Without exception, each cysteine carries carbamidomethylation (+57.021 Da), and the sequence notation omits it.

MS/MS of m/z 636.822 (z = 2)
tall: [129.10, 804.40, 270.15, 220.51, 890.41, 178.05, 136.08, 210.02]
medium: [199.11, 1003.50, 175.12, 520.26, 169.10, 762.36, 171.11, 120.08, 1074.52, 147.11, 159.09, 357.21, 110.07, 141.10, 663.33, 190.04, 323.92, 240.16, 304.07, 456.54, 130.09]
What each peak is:
175.12  y1 +R
762.36  y6
890.41  y7 +Q
1003.50  y8 +I
1074.52  y9 +A
199.11  b2 +TP
270.15  b3 +A
171.11  a2
Rank 1: TPAIQQECAVR
ID confidence: confident, 99%
Calculated monoisotopic mass: 1271.6292 Da
Backbone bonds with an ion: 5 of 10
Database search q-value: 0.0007
Neutral mass: 1271.629 Da

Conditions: enzyme=trypsin. The instrument in this experiment was Orbitrap Fusion. Processing: isotope clusters collapsed and converted to charge 1; other peaks left as measured.